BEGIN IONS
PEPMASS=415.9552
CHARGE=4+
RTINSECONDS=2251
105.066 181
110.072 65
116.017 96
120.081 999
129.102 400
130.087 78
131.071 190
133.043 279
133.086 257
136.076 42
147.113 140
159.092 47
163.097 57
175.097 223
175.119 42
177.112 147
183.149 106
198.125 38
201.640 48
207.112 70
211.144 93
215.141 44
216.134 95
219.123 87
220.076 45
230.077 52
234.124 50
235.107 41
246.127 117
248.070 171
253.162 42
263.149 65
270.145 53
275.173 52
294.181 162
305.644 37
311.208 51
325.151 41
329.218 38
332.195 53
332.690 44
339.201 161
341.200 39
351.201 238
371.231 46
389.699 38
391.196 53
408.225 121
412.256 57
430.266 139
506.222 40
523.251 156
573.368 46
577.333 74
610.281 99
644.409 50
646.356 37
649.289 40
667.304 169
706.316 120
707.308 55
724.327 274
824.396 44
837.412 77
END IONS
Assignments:
147.113  y1 +K
294.181  y2 +F
408.225  y3 +N
523.251  y4 +D
610.281  y5 +S
305.644  y5++
667.304  y6 +G
724.327  y7 +G
837.412  y8 +L
216.134  b2 +SK
329.218  b3 +L
430.266  b4 +T
577.333  b5 +F
332.690  b6++ +S
824.396  b7 +C(cam)
129.102  y1-H2O
130.087  y1-NH3
391.196  y3-NH3
506.222  y4-NH3
649.289  y6-H2O
325.151  y6-H2O++
706.316  y7-H2O
198.125  b2-H2O
311.208  b3-H2O
412.256  b4-H2O
646.356  b6-H2O
207.112  internal FS-CO
215.141  internal LT
220.076  internal SC(cam)-CO
230.077  internal DN
235.107  internal FS
248.070  internal SC(cam)
120.081  imm. F
133.043  imm. C(cam)
Possible peptides:
- SKLTFSC(cam)LGGSDNFK: 99%
Mods: carbamidomethylation on C7; Elemental formula: C72H113N19O24S; Mass error: -0.6 ppm; Protein match: Prostaglandin E synthase 3 (PTGES3, Q15185); Taxon: Homo sapiens; Measured neutral mass: 1659.792 Da; Order taken from the database: S1-K2

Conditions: Species sampled: Homo sapiens. Recorded for this sample: strain: HEK293T; medium: DMEM with 10% fetal calf serum and 2 mM glutamine; method: Q Exactive, HCD, label-free. Proteins were subjected to digestion with trypsin. Precursors were fragmented using HCD.